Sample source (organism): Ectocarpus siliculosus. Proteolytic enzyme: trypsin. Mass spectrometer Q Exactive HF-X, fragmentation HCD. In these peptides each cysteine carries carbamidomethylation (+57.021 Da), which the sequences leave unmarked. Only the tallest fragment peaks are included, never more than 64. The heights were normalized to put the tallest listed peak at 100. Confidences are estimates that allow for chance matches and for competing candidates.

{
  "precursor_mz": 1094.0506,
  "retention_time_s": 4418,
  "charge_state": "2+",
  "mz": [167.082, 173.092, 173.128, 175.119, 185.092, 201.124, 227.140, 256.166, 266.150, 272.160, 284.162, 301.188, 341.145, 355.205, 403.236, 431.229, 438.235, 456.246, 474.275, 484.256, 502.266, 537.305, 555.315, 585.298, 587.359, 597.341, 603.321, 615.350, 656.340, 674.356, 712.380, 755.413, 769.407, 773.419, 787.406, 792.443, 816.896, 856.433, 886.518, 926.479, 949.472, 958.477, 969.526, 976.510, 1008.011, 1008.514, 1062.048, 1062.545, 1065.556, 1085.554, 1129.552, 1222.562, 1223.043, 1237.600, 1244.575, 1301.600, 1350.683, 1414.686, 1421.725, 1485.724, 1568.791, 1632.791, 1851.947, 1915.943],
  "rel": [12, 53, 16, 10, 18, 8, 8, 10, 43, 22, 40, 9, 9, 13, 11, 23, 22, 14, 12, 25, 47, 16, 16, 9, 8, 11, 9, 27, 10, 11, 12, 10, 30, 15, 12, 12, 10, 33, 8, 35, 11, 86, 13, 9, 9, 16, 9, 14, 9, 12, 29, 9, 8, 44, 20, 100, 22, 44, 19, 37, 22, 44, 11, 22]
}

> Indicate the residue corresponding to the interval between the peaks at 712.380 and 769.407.
Difference 57.027, in line with glycine (G) (residue mass 57.021).

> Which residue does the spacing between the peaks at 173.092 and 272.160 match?
Here the gap is 99.068, a match for valine (V) with its residue mass of 99.068.

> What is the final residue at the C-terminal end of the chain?
K = lysine.

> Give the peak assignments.
y3+ +AHK 355.205
y6+ +PM(ox)L 712.380
y7+ +G 769.407
y8+ +S 856.433
y9+ +I 969.526
y10+ +C 1129.552
y11+ +D 1244.575
y12+ +G 1301.600
y13+ +I 1414.686
y14+ +A 1485.724
y15+ +F 1632.791
y15++ 816.896
y18+ +PSV 1915.943
y18++ 958.477
y19++ +V 1008.011
b2+ +TA 173.092
b3+ +V 272.160
b5+ +PS 456.246
b6+ +V 555.315
b8+ +FA 773.419
y10-CH4SO+ 1065.556
y12-CH4SO+ 1237.600
y13-CH4SO+ 1350.683
y14-CH4SO+ 1421.725
y15-CH4SO+ 1568.791
y18-CH4SO+ 1851.947
y18-CH4SO++ 926.479
y18-H2O++ 949.472
b5-H2O+ 438.235
b6-H2O+ 537.305
b8-H2O+ 755.413
prec-CH4SO++ 1062.048
internal PS-H2O 167.082
internal IS-CO 173.128
internal PS 185.092
internal IS 201.124
internal VPS-H2O 266.150
internal VPS 284.162
internal PSVF 431.229
internal PSVFA 502.266
internal PSVFAI 615.350
y19++ isotope 1008.514
prec-CH4SO++ isotope 1062.545

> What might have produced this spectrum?
1. TAVPSVFAIGDCISGPM(ox)LAHK - 99%

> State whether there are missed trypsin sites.
Zero missed sites.

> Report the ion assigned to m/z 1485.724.
The signal at m/z 1485.724 is annotated y14+: the last 14 residues (AIGDCISGPMLAHK), charge 1+.